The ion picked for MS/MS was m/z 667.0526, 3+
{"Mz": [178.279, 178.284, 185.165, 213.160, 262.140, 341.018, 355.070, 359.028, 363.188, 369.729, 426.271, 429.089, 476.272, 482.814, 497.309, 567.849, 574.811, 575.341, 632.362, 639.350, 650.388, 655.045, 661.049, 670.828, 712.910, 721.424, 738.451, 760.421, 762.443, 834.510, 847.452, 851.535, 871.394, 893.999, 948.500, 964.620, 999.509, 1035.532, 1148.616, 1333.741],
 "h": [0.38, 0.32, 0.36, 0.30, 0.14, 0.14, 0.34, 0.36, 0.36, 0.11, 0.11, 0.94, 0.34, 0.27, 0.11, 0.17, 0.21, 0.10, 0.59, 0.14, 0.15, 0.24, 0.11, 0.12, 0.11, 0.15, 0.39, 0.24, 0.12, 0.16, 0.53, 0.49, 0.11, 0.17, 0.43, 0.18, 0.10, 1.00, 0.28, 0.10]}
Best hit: VLNGLGIAIISTSQGVLTDK (confidence 99%)
Calculated mass: 1998.1361 Da
Matched intensity: 62%
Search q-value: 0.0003
From protein: Small ribosomal subunit protein uS8 (rpsH, P12879)
Protein positions: 97-116
Neutral mass: 1998.136 Da
Residues the ladder does not order: V1-L2, N3-L5, G6-A8, D19-K20
Interpreted peaks:
y2 +DK: 262.14
y3 +T: 363.19
y4 +L: 476.27
y5 +V: 575.34
y6 +G: 632.36
y7 +Q: 760.42
y8 +S: 847.45
y9 +T: 948.50
y10 +S: 1035.53
y11 +I: 1148.62
y11^2+: 574.81
y18^2+: 894.00
b2 +VL: 213.16
b5 +NGL: 497.31
b8 +GIA: 738.45
b9 +I: 851.54
b10 +I: 964.62
b7-NH3: 650.39
b8-NH3: 721.42
b9-NH3: 834.51
a2: 185.17
parent-H2O^3+: 661.05

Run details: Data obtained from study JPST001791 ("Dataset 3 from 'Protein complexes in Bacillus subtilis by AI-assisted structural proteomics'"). Organism: Bacillus subtilis subsp. subtilis str. 168. Experimental condition: strain: 168; material: cells, soluble proteome; treatment: in-cell crosslinking with DSSO; extract: crosslinked peptides enriched by cation exchange and size exclusion chromatography. Cleaved with trypsin. The peptides were measured on Orbitrap Fusion Lumos.